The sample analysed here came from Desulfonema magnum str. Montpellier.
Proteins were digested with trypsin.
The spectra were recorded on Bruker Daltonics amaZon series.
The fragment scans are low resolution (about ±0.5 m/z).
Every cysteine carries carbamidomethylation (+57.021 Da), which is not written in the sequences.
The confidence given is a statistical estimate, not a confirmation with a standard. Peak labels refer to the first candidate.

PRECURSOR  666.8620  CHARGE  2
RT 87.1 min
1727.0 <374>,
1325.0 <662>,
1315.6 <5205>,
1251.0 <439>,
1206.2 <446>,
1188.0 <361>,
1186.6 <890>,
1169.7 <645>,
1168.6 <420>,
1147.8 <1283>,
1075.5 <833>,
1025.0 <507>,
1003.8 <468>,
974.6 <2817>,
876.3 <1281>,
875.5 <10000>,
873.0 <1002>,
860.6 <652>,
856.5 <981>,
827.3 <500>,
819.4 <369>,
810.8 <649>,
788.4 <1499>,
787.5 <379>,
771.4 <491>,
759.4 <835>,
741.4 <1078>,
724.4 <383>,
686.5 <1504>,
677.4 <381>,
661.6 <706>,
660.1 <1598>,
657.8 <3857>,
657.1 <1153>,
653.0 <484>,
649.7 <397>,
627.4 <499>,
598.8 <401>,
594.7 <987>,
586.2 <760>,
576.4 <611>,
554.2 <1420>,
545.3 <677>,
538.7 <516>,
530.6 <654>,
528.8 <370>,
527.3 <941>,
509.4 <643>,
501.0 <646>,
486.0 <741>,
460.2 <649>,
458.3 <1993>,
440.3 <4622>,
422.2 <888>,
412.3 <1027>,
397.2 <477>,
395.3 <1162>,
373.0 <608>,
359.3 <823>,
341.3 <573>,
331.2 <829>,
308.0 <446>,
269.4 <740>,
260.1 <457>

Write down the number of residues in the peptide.
13 amino acid residues.

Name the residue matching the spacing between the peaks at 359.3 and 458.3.
gap=99.0; residue=valine (V); residue mass=99.1

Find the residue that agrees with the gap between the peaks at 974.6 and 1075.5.
A gap of 100.9 fits threonine (T), residue mass 101.0.

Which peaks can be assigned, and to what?
260.1 y2 +LK
460.2 y4 +EA
788.4 y7 +DVN
875.5 y8 +S
974.6 y9 +V
1075.5 y10 +T
594.7 y11++ +I
359.3 b4
458.3 b5 +V
545.3 b6 +S
759.4 b8 +DV
1186.6 b12
771.4 y7-NH3
440.3 b5-H2O
527.3 b6-H2O
741.4 b8-H2O
856.5 b9-NH3
1168.6 b12-H2O
1169.7 b12-NH3
331.2 y3 or a4
657.8 precursor-H2O++
876.3 y8 M+1

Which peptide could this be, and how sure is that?
SGITVSDVNEALK [very high, 99%]

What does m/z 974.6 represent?
Ion y9 is the peak at m/z 974.6: the last 9 residues (VSDVNEALK), charge 1+.

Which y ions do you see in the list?
y2, y4, y7, y8, y9, y10 and y11.

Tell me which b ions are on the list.
b4, b5, b6, b8 and b12.